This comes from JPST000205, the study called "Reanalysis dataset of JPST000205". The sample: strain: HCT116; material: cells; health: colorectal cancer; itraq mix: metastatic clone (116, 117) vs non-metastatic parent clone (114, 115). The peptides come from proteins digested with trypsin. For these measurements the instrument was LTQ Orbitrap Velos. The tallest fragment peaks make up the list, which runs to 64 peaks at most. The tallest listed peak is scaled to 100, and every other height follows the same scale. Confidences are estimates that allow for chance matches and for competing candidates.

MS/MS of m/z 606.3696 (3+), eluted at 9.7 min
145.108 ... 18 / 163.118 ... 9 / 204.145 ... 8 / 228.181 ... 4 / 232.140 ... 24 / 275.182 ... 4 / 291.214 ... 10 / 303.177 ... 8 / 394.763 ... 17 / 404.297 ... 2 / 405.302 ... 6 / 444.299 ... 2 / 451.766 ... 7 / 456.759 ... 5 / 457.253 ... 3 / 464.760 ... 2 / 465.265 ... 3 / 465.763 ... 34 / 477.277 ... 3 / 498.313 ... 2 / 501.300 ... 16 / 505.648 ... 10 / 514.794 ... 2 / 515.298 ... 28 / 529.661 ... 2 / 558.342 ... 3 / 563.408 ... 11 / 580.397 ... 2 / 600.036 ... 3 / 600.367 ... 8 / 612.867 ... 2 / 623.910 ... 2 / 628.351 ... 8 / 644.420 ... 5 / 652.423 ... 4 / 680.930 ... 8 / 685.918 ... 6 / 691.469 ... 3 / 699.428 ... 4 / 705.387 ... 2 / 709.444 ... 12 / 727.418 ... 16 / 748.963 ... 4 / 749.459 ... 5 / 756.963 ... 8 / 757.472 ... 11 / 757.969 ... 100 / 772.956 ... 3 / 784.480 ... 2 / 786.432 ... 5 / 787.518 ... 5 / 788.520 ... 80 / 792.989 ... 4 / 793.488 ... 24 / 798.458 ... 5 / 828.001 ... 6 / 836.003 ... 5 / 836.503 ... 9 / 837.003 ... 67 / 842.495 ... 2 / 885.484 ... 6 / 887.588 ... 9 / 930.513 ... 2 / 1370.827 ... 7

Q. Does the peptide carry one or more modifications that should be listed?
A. Yes (an iTRAQ 4-plex tag on the N-terminus, an iTRAQ 4-plex tag on K8, an iTRAQ 4-plex tag on K12 and an iTRAQ 4-plex tag on K13).

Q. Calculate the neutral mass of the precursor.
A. From (m/z − 1.00728) × 3 we get 1816.087 Da.

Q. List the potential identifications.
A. [iTRAQ4plex]-SAPGGGSK[iTRAQ4plex]VPQK[iTRAQ4plex]K[iTRAQ4plex] (very likely)

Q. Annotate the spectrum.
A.
mz,ion
145.11,tag ion
204.15,a(1)
232.14,b(1)
275.18,a(2)
291.21,y(1)
303.18,b(2)
394.76,y(4)²⁺
444.30,y(5)²⁺
456.76,b(8)-H2O²⁺
457.25,b(4)
465.76,b(8)²⁺
498.31,PQK[iTRAQ4plex] internal
505.65,y(11)³⁺
515.30,b(9)²⁺
563.41,y(2)
580.40,y(6)²⁺
600.37,precursor-H2O³⁺
623.91,y(7)²⁺
628.35,PGGGSK[iTRAQ4plex] internal
652.42,y(8)²⁺
680.93,y(9)²⁺
691.47,y(3)
709.44,y(10)²⁺
748.96,y(11)-H2O²⁺
749.46,y(11)-NH3²⁺
757.97,y(11)²⁺
784.48,y(12)-H2O²⁺
788.52,y(4)
793.49,y(12)²⁺
887.59,y(5)
930.51,b(8)